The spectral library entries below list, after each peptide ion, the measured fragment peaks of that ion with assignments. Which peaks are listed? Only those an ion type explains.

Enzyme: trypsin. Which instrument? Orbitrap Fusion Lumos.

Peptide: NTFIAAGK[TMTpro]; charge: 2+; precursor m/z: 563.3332
120.081	53	imm(F)
198.087	22	b2-H2O
216.098	40	b2
221.129	3	internal TF-CO
233.165	13	internal FI-CO
249.123	5	internal TF
261.159	8	internal FI
305.214	15	tag ion
335.171	6	a3
345.155	34	b3-H2O
346.140	5	b3-NH3
363.166	40	b3
451.320	31	y1
476.249	3	b4
508.341	68	y2
529.281	3	b5-H2O
579.378	72	y3
601.295	2	b6-NH3
650.415	100	y4
763.501	25	y5
910.570	5	y6
Assignment confidence: secure

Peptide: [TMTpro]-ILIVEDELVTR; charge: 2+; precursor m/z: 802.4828
175.119	22	y1
259.139	10	y2-NH3
305.214	56	tag ion
390.303	43	a1
418.298	100	b1
488.318	21	y4
531.382	32	b2
617.361	68	y5
644.465	36	b3
732.389	18	y6
743.534	14	b4
793.476	65	p-H2O(2+)
960.498	15	y8
987.605	12	b6
1073.588	14	y9
1116.642	14	b7
1186.664	22	y10
Assignment confidence: secure

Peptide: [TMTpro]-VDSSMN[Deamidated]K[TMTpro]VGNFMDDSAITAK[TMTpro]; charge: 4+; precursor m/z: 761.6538
120.081	7	imm(F)
215.139	4	internal IT
305.214	10	tag ion
319.140	4	internal GNF
404.282	9	b1
451.319	73	y1
519.309	13	b2
522.356	65	y2
548.337	5	internal N[Deamidated]K[TMTpro]
623.403	100	y3
686.374	48	b7(2+)
693.373	13	b4
735.908	49	b8(2+)
736.489	20	y4
764.419	19	b9(2+)
821.440	26	b10(2+)
821.941	31	b10(2+) M+1
894.975	19	b11(2+)
895.475	26	b11(2+) M+1
939.437	12	b6
1018.011	4	b13(2+)
1018.507	10	b13(2+) M+1
1075.520	7	b14(2+)
1076.025	13	b14(2+) M+1
1110.534	10	b15-NH3(2+)
1119.033	7	b15(2+)
1146.049	11	b16-NH3(2+)
Assignment confidence: secure